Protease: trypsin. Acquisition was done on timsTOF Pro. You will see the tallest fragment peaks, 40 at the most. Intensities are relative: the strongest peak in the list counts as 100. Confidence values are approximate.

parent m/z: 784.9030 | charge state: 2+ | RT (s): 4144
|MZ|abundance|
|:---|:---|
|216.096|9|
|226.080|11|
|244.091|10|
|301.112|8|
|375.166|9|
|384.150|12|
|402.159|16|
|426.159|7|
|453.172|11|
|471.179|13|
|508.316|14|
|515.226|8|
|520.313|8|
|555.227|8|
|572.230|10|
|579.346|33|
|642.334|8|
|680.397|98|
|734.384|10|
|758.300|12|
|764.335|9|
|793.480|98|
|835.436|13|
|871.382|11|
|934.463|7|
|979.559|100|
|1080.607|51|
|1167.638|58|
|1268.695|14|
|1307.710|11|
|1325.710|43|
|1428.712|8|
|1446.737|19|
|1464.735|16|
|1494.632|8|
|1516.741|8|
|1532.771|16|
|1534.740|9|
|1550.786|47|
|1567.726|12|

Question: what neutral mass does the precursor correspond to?
The m/z less the proton mass (1.00728), all multiplied by 2, is 1567.791 Da.

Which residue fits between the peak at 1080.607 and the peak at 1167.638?
The observed gap, 87.031, agrees with the residue mass of serine (S), 87.032.

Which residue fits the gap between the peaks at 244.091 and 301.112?
Peak-to-peak difference 57.021; matches glycine (G), residue mass 57.021.

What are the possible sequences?
NEGTSTWITAYVVK
Confidence: 0.99

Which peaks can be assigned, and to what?
508.316 → y4
579.346 → y5
680.397 → y6
793.480 → y7
979.559 → y8
1080.607 → y9
1167.638 → y10
1268.695 → y11
1325.710 → y12
244.091 → b2
301.112 → b3
402.159 → b4
1307.710 → y12-H2O
226.080 → b2-H2O
384.150 → b4-H2O
471.179 → b5-H2O
572.230 → b6-H2O
758.300 → b7-H2O
871.382 → b8-H2O
216.096 → a2
375.166 → STW internal

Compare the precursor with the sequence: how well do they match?
Using the theoretical m/z of 784.9014, one obtains an error of +2.1 ppm.

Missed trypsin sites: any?
Count: 0.

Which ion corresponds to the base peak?
The m/z 979.559 peak is y8, meaning the last 8 residues (WITAYVVK), charge 1+.